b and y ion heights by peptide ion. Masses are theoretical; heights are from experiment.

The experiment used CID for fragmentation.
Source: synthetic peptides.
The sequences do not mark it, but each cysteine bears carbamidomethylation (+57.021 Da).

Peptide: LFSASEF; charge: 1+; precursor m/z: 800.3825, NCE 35
261.160 4 b2
295.129 3 y2
348.192 4 b3
382.161 8 y3
419.229 8 b4
453.198 9 y4
506.261 17 b5
540.230 31 y5
635.304 100 b6
687.298 16 y6

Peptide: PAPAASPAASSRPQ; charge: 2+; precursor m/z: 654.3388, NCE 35
244.129 2 y2
337.187 3 b4
408.224 5 b5
487.262 3 y4
495.256 7 b6
570.294 100 y12(2+)
574.294 5 y5
581.304 2 b13(2+)
592.309 2 b7
605.812 7 y13(2+)
645.331 17 y6
716.369 2 y7
734.383 1 b9
813.421 27 y8
821.415 2 b10
900.453 12 y9
971.490 6 y10
1064.548 2 b12
1139.580 7 y12

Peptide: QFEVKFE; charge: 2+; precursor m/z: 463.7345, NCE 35
148.060 3 y1
276.134 6 b2
295.129 15 y2
326.171 3 y5(2+)
390.208 1 b6(2+)
405.177 15 b3
423.224 100 y3
504.245 1 b4
522.292 20 y4
632.340 1 b5
651.335 16 y5

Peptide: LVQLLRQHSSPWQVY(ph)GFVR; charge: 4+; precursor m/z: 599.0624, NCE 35
213.160 1 b2
274.187 2 y2
361.157 3 y5(2+)
362.247 1 b6(2+)
410.691 27 y6(2+)
421.256 3 y3
474.721 15 y7(2+)
478.277 23 y4
482.605 29 b12(3+)
525.291 66 b13(3+)
558.314 25 b14(3+)
567.386 1 b5
581.838 7 b10(2+)
630.365 3 b11(2+)
639.324 25 b15(3+)
658.331 5 b16(3+)
685.010 1 y16(3+)
707.354 1 b17(3+)
721.307 51 y5
723.488 67 b6
727.697 3 y17(3+)
760.719 2 y18(3+)
787.434 100 b13(2+)
820.375 31 y6
836.968 26 b14(2+)
948.434 1 y7
986.993 3 b16(2+)
1060.527 2 b17(2+)

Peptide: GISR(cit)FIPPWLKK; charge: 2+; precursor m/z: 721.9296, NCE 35
258.145 3 b3
275.208 2 y2
388.292 3 y3
415.230 1 b4
514.818 1 y8(2+)
528.287 1 b9(2+)
562.298 2 b5
584.829 2 b10(2+)
593.361 3 y9(2+)
636.877 15 y10(2+)
671.424 3 y5
675.382 10 b6
693.419 1 y11(2+)
768.477 100 y6
881.561 20 y7
1028.629 44 y8
1055.567 3 b9
1168.651 4 b10
1296.746 3 b11

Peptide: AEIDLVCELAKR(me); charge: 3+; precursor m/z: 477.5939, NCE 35
201.087 11 b2
314.171 2 b3
395.716 3 y6(2+)
429.198 1 b4
445.250 8 y7(2+)
501.792 6 y8(2+)
542.282 1 b5
559.305 29 y9(2+)
615.847 100 y10(2+)
680.369 4 y11(2+)